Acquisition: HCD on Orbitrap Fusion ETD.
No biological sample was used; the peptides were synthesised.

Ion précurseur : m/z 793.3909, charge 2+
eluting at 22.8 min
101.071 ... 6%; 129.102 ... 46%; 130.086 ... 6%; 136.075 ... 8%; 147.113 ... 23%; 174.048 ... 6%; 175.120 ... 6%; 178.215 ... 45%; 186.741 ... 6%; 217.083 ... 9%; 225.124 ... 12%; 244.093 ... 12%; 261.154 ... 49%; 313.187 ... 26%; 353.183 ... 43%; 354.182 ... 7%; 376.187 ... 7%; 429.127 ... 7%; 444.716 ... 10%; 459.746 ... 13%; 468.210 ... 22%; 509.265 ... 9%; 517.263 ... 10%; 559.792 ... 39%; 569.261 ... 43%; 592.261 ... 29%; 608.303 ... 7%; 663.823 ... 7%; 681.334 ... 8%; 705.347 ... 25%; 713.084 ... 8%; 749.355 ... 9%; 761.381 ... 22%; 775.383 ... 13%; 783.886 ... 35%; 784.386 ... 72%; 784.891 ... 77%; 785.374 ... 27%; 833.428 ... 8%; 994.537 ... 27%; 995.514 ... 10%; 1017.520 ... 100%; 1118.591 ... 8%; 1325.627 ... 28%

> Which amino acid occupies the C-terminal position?
Lysine [K].

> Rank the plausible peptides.
[Gln->pyro-Glu]-QLQDTPSKISEDNK
Estimated probability: 0.99

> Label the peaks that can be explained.
1017.520	y9
784.891	precursor-NH3++
784.386	precursor-H2O++
261.154	y2
129.102	y1-H2O
353.183	b3
569.261	b5
559.792	y10++
592.261	y5
1325.627	b12
994.537	b9
313.187	internal PSK
705.347	y6
147.113	y1
468.210	b4
244.093	internal QD
225.124	b2
509.265	y9++
217.083	internal DT
833.428	y7
1118.591	y10
681.334	y12++
354.182	b3 13C
608.303	y11-H2O++
376.187	y3
101.071	Q immonium
130.086	y1-NH3

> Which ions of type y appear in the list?
y1, y2, y3, y5, y6, y7, y9, y10 and y12.